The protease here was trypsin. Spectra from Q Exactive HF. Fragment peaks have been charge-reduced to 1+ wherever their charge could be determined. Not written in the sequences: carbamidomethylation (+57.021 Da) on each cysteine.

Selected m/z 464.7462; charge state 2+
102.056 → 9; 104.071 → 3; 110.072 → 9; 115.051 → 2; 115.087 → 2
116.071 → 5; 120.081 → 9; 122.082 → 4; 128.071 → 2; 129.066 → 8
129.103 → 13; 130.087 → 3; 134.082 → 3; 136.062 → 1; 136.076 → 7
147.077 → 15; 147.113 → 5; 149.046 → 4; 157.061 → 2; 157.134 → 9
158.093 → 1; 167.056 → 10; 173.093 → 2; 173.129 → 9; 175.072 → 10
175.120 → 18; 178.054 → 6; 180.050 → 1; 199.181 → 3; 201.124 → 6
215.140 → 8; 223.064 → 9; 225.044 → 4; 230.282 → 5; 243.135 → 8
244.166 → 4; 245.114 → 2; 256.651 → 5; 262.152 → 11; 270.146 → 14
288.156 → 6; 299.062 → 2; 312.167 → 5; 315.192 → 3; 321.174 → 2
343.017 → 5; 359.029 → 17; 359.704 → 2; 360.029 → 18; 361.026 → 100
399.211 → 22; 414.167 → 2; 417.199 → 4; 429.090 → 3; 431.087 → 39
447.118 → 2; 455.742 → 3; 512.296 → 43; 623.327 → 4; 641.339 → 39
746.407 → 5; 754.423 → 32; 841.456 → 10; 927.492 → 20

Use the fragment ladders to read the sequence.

The precursor m/z of 464.7462 at charge 2+ translates to a neutral mass of 927.478 Da.

The y ions, taken from the C-terminus, build up from water plus a proton (19.018):
y1 175.120: +156.102 = R
y2 262.152: +87.032 = S
y3 399.211: +137.059 = H
y4 512.296: +113.085 = L/I
y5 641.339: +129.043 = E
y6 754.423: +113.084 = L/I
y7 841.456: +87.033 = S
Whole peptide (MH+) minus the last y ion: 87.03 = S

From the N-terminus, the b series, with one proton (1.007) as its origin:
b2 175.072: +174.065 = possibly S + S
b3 288.156: +113.084 = L/I
b4 417.199: +129.043 = E

Record: peptide SSLELHSR, matched; mass 927.477 Da, calculated. Telling L from I takes more than these masses.

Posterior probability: 99%
Annotated peaks: 102.056 -> immonium E, 110.072 -> immonium H, 147.077 -> a2, 157.061 -> b2-H2O, 158.093 -> y1-NH3, 175.072 -> b2, 175.120 -> y1, 256.651 -> y4^2, 262.152 -> y2, 270.146 -> b3-H2O, 288.156 -> b3, 312.167 -> y5-H2O^2, 321.174 -> y5^2, 399.211 -> y3, 417.199 -> b4, 455.742 -> precursor-H2O^2, 512.296 -> y4, 623.327 -> y5-H2O, 641.339 -> y5, 754.423 -> y6, 841.456 -> y7